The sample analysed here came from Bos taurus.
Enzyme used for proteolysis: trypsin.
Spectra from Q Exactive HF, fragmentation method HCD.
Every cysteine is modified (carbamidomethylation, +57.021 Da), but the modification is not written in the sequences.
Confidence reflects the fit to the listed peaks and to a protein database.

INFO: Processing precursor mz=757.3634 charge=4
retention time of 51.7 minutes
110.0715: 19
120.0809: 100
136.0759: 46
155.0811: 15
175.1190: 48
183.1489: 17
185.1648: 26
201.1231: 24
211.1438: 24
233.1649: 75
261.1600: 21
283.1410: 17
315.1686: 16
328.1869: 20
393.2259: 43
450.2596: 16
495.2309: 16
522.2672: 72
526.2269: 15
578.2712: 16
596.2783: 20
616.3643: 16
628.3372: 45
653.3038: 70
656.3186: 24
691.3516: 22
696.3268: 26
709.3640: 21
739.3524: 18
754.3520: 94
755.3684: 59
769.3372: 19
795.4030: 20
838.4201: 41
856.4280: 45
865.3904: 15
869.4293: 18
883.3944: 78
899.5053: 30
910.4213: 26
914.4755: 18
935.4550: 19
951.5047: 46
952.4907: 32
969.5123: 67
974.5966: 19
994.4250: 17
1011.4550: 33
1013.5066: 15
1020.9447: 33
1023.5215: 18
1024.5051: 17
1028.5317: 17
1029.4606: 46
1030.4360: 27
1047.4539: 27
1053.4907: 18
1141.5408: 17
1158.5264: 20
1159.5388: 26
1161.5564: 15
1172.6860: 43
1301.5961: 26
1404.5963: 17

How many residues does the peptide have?
Length: 26 residues.

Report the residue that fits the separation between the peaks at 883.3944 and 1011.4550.
The spacing comes out at 128.0606. That corresponds to glutamine (Q), residue mass 128.0586.

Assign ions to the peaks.
175.1190 y1 +R, 393.2259 y3 +AF, 522.2672 y4 +E, 653.3038 y5 +M, 754.3520 y6 +T, 883.3944 y7 +E, 1011.4550 y8 +Q, 1158.5264 y9 +F, 1404.5963 y11 +DM, 1029.4606 y17 2+, 261.1600 b2 +FL, 656.3186 b6, 755.3684 b7 +V, 856.4280 b8 +T, 969.5123 b9 +I, 869.4293 b16 2+, 865.3904 y7-H2O, 994.4250 y8-NH3, 1020.9447 y17-NH3 2+, 838.4201 b8-H2O, 951.5047 b9-H2O, 952.4907 b9-NH3, 739.3524 b14-NH3 2+, 233.1649 a2, 155.0811 PG internal, 183.1489 IP-CO internal, 201.1231 LS internal, 211.1438 IP internal, 283.1410 PGQ internal, 315.1686 LSN internal, 526.2269 PGQQD internal, 110.0715 Imm-H, 120.0809 Imm-F, 1159.5388 y9 13C

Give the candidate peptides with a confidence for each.
FLSNGHVTIPGQQDKDMFQETMEAFR
Confidence: secure, 99%
Competing matches: none

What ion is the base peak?
The peak at m/z 120.0809 belongs to Imm-F, i.e. the immonium ion of phenylalanine.

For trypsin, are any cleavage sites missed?
1, after K15.

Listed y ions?
y1, y3, y4, y5, y6, y7, y8, y9, y11 and y17.

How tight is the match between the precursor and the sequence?
Calculated m/z 757.3588 implies an error of +6.0 ppm.